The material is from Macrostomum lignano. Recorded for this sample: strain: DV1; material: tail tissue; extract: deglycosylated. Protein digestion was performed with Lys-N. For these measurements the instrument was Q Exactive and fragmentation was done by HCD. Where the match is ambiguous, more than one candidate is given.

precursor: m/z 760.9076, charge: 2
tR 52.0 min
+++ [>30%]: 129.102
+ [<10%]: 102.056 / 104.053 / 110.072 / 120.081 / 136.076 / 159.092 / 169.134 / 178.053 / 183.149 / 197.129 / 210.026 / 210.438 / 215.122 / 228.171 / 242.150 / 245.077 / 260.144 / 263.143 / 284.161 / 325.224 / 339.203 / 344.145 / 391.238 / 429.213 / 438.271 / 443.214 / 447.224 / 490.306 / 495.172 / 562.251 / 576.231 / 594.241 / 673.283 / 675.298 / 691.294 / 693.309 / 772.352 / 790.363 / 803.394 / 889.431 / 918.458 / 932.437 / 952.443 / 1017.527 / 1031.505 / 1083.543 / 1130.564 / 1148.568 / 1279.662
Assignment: [Acetyl]-AKPVSYDEVVKML
Estimated confidence: 99%
Not ruled out: none in contention
PTMs: acetylation on the N-terminus; Elemental formula: C69H113N15O21S; Mass error: +3.3 ppm; Bond coverage: 8 of 12; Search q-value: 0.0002; Neutral mass: 1519.801 Da
Interpreted peaks: y3 391.238 | imm. M 104.053 | y2 263.143 | y11 1279.662 | b10 1130.564 | imm. Y 136.076 | b4 438.271 | b3 339.203 | b8 932.437 | b9 1031.505 | b2 242.150 | y9 1083.543 | y4 490.306 | b7 803.394 | imm. E 102.056